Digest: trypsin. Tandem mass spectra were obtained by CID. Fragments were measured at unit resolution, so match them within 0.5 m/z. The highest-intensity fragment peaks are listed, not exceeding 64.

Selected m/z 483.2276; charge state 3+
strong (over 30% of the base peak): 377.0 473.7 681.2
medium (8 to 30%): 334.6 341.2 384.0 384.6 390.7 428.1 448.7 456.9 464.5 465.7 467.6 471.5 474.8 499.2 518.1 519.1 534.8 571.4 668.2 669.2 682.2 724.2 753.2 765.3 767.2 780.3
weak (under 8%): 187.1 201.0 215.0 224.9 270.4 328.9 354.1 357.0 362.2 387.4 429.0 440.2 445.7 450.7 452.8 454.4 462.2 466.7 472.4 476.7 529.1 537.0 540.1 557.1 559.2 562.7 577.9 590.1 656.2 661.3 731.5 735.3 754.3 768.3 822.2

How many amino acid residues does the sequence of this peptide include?
Its length is 12 residues.

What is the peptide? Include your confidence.
HIDC[Carbamidomethyl]AAVYQNEK
Estimated probability: 95%
Other contenders: nothing close

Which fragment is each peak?
334.6 = b6^2 | 341.2 = y5^2 | 384.0 = b7^2 | 390.7 = y6^2 | 465.7 = b8^2 | 518.1 = y4 | 668.2 = b6 | 669.2 = b6 iso1 | 681.2 = y5 | 682.2 = y5 iso1 | 767.2 = b7 | 768.3 = b7 iso1 | 780.3 = y6

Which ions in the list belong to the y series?
y4, y5 and y6.